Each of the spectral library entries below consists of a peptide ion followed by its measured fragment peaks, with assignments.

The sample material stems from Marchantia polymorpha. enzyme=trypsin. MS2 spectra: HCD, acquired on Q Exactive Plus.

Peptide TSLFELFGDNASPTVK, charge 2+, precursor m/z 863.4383
115.06: 6
120.08: 24 "immonium F"
129.10: 4 "y1-H2O"
130.09: 5 "y1-NH3"
136.08: 5
147.11: 9 "y1"
161.09: 3 "a2"
171.08: 5 "b2-H2O"
189.09: 12 "b2"
201.12: 16 "SL internal"
229.12: 5
233.16: 10 "LF-CO internal"
243.13: 3 "EL internal"
246.18: 6 "y2"
249.12: 7 "FE-CO internal"
261.16: 10 "LF internal"
277.12: 24 "FE internal"
284.16: 46 "b3-H2O"
302.17: 24 "b3"
330.18: 4 "SLF-H2O internal"
347.23: 3 "y3"
348.19: 3 "SLF internal"
378.16: 4
390.20: 22 "LFE internal"
404.22: 3
413.20: 4
421.24: 9 "a4"
426.27: 7 "y4-H2O"
431.22: 6 "b4-H2O"
444.28: 61 "y4"
449.24: 9 "b4"
459.22: 8
477.23: 5 "SLFE internal"
503.28: 3 "LFEL internal"
526.29: 4
531.31: 20 "y5"
532.28: 3
533.26: 3
542.26: 7
550.29: 6 "a5"
560.27: 14 "b5-H2O"
572.30: 4
578.28: 15 "b5"
602.35: 9 "y6"
646.34: 3
655.35: 5
663.37: 5 "a6"
673.35: 11 "b6-H2O"
691.37: 7 "b6"
716.39: 19 "y7"
722.34: 3
793.39: 6
831.42: 14 "y8"
871.40: 3
888.44: 92 "y9"
1017.49: 4 "y10-H2O"
1018.47: 3 "y10-NH3"
1035.51: 100 "y10"
1148.59: 48 "y11"
1259.64: 6
1260.60: 3 "y12-NH3"
1277.63: 33 "y12"
1424.70: 20 "y13"
1425.68: 5
Certainty: 99%

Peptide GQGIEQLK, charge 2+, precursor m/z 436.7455
101.07: 3 "immonium Q"
102.06: 4 "immonium E"
129.07: 29
129.10: 17 "y1-H2O"
130.09: 10 "y1-NH3"
131.08: 5
136.08: 3
141.07: 14
143.12: 7 "GI-CO internal"
147.08: 2
147.11: 22 "y1"
152.03: 13
158.09: 5 "a2"
159.08: 4
169.06: 53 "b2-NH3"
171.11: 9 "GI internal"
175.12: 3
186.09: 50 "b2"
204.13: 2
208.07: 2
226.08: 6 "b3-NH3"
240.10: 8 "EQ-H2O internal"
242.15: 3 "QL internal"
243.11: 11 "b3"
254.15: 8
258.11: 12 "EQ internal"
260.20: 15 "y2"
276.14: 3
282.14: 3 "GIE-H2O internal"
293.16: 5
300.15: 5 "GIE internal"
311.17: 10
317.18: 2
367.23: 3
370.24: 5 "y3-H2O"
371.19: 2
371.23: 8 "y3-NH3"
388.25: 11 "y3"
395.23: 3
399.23: 10 "y7-H2O 2+"
405.66: 2
406.15: 3
410.20: 3
410.71: 25
414.66: 4
419.23: 13
419.72: 9
427.68: 3
428.21: 10 "QGIE internal"
450.19: 3
499.29: 12 "y4-H2O"
500.28: 3
513.30: 6
517.30: 32 "y4"
524.27: 3
539.25: 2
541.30: 5
561.23: 3
574.78: 4
630.38: 10 "y5"
674.32: 2
687.40: 100 "y6"
687.52: 4
798.43: 8 "y7-NH3"
Certainty: 99%